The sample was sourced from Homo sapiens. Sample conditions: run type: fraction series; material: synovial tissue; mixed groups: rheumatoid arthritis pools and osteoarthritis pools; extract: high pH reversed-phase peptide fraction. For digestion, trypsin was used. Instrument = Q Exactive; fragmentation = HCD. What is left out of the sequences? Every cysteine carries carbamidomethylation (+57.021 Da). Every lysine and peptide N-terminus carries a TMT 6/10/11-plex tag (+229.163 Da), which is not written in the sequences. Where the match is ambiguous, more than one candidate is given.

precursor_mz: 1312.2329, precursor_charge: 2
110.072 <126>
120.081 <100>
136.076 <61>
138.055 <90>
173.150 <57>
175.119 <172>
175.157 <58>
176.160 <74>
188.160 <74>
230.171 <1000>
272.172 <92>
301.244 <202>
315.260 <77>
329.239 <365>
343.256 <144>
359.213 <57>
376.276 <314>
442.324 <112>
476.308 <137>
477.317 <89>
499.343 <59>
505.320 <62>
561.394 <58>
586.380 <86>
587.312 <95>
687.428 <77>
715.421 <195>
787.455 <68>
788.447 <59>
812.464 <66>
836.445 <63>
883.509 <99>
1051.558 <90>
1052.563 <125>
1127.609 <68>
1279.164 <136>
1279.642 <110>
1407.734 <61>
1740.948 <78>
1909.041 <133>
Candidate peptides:
1. VLGSEPAPVSAETLLSQAVEQLR (probable, 90%)
Modifications: only the fixed ones
Elemental formula: C112[13C]4H196N29[15N]O38
Calculated mass: 2622.4431 Da
From protein: Pleckstrin homology domain-containing family O member 2 (PLEKHO2, Q8TD55)
Location: 430-452
Organism: Homo sapiens
Measured neutral mass: 2622.451 Da
Order taken from the database: P8-Q17, A18-L22
Peak assignments: 175.12 -> y1; 230.17 -> tag ion; 301.24 -> a1; 329.24 -> b1; 442.32 -> b2; 499.34 -> b3; 586.38 -> b4; 687.43 -> a5; 715.42 -> b5; 812.46 -> b6; 883.51 -> b7; 1740.95 -> y16; 1909.04 -> b17